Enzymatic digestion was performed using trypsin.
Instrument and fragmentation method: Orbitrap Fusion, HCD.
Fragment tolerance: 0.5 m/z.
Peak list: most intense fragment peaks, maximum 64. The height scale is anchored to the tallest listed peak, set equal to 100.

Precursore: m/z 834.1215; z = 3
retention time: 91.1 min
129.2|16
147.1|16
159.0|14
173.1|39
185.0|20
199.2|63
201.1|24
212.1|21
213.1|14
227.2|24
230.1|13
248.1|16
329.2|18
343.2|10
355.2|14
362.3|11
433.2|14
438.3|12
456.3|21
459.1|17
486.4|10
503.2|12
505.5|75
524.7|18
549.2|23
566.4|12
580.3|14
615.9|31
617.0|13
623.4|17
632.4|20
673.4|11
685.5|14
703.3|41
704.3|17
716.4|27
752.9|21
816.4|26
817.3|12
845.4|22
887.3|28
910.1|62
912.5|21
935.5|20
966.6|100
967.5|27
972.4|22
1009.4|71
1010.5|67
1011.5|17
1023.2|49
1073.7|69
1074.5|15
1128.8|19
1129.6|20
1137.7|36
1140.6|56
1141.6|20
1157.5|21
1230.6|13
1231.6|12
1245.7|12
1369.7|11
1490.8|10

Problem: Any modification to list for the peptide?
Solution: None to report.

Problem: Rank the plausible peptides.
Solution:
1. LLQTLIEEEWPDRAIIFANTK (confidence 0.99)

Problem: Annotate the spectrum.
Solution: 129.2 = y1-18; 147.1 = y1; 159.0 = immonium W; 199.2 = a2; 227.2 = b2; 230.1 = y2-18; 248.1 = y2; 355.2 = b3; 362.3 = y3; 433.2 = y4; 438.3 = b4-18; 456.3 = b4; 580.3 = y5; 623.4 = y11^2; 716.4 = y12^2 or y18^3; 845.4 = y14^2; 910.1 = y15^2; 912.5 = a8; 966.6 = y16^2; 1023.2 = y17^2; 1073.7 = y18^2; 1128.8 = y19-18^2; 1137.7 = y19^2; 1245.7 = y11